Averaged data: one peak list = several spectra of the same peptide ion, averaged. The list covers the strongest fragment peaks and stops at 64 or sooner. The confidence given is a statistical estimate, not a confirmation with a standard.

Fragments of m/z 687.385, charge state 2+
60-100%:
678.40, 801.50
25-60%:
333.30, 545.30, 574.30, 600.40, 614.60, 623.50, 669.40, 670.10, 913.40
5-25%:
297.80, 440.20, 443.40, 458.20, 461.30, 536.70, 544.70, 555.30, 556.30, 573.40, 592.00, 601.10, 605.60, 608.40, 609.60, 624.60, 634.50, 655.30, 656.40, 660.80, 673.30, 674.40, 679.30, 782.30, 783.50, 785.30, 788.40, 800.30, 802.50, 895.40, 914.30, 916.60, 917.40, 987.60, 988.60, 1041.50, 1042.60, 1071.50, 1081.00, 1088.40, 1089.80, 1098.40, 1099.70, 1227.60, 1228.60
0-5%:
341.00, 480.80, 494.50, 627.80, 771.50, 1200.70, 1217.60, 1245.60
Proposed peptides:
* GVETADKVLKGEK (0.99)
Elemental formula: C59H104N16O21; Calculated mass: 1372.7562 Da; Explained intensity: 67%; Cleavages seen: 11 of 12; Protein match: Ribose import binding protein RbsB (rbsB, P02925); Organism: Escherichia coli; Residues whose order the peaks leave open: G1-V2
Labelled peaks: y3 333.30 | y4 461.30 | y5 574.30 | y6 673.30 | y7 801.50 | y8 916.60 | y9 987.60 | y9++ 494.50 | y10 1088.40 | y10++ 545.30 | y11 1217.60 | y11++ 609.60 | b5 458.20 | b6 573.40 | b8 800.30 | b9 913.40 | b10 1041.50 | b11 1098.40 | b12 1227.60 | b12++ 614.60 | y6-H2O 655.30 | y6-NH3 656.40 | y10-NH3 1071.50 | y11-NH3 1200.70 | y11-H2O++ 600.40 | b5-H2O 440.20 | b6-H2O 555.30 | b8-H2O 782.30 | b9-H2O 895.40 | prec-H2O++ 678.40 | y7 13C 802.50 | b9 13C 914.30 | y8 13C 917.40 | y9 13C 988.60 | b10 13C 1042.60 | b12 13C 1228.60

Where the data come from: Material from Escherichia coli was analysed. MS2 fragmentation method: CID. Expect fragment mass errors of up to 0.5 m/z.